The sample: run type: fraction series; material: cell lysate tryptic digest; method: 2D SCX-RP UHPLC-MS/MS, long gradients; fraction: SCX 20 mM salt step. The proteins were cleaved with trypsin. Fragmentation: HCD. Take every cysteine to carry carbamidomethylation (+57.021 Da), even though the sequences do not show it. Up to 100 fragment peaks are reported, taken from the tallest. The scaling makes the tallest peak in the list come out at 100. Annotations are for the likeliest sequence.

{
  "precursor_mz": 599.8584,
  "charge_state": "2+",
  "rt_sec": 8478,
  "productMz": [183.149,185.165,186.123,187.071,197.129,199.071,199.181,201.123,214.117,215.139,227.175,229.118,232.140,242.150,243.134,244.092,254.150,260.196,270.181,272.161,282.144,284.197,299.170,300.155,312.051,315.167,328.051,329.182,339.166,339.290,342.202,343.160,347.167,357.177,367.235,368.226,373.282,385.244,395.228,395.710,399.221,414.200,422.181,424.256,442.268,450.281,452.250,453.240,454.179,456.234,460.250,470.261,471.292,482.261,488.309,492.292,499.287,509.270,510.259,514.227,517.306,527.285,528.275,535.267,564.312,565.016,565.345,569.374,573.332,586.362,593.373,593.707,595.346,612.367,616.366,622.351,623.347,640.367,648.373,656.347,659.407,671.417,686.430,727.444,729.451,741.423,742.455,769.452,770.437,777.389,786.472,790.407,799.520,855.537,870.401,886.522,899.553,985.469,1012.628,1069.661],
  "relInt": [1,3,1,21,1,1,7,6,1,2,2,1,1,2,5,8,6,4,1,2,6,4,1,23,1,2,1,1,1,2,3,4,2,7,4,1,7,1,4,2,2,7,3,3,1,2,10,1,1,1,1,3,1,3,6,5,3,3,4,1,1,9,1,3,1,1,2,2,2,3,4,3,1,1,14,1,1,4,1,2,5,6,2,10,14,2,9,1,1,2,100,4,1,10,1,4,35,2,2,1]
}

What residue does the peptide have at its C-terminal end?
It is lysine (K).

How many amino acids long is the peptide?
Residue count: 11.

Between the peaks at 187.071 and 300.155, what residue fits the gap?
Gap of 113.084 observed, consistent with residue mass 113.084 for leucine or isoleucine (L/I).

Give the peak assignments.
260.20 -> y2 +LK, 373.28 -> y3 +L, 488.31 -> y4 +N(+0.98), 616.37 -> y5 +Q, 729.45 -> y6 +L, 786.47 -> y7 +G, 899.55 -> y8 +L, 450.28 -> y8(2+), 1069.66 -> y10 +GL, 187.07 -> b2 +EG, 300.16 -> b3 +L, 470.26 -> b5 +LG, 769.45 -> y7-NH3, 282.14 -> b3-H2O, 395.23 -> b4-H2O, 452.25 -> b5-H2O, 272.16 -> a3, 442.27 -> a5, 199.18 -> int. LL-CO, 201.12 -> int. N(+0.98)L-CO, 227.18 -> int. LL, 229.12 -> int. N(+0.98)L, 242.15 -> int. LQ, 244.09 -> int. QN(+0.98), 284.20 -> int. GLL, 299.17 -> int. GLQ, 342.20 -> int. N(+0.98)LL, 357.18 -> int. LQN(+0.98), 414.20 -> int. GLQN(+0.98)

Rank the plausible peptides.
EGLLGLQN(+0.98)LLK (high, 95%)

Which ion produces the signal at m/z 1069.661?
The ion y10 accounts for m/z 1069.661: the last 10 residues (GLLGLQNLLK), charge 1+.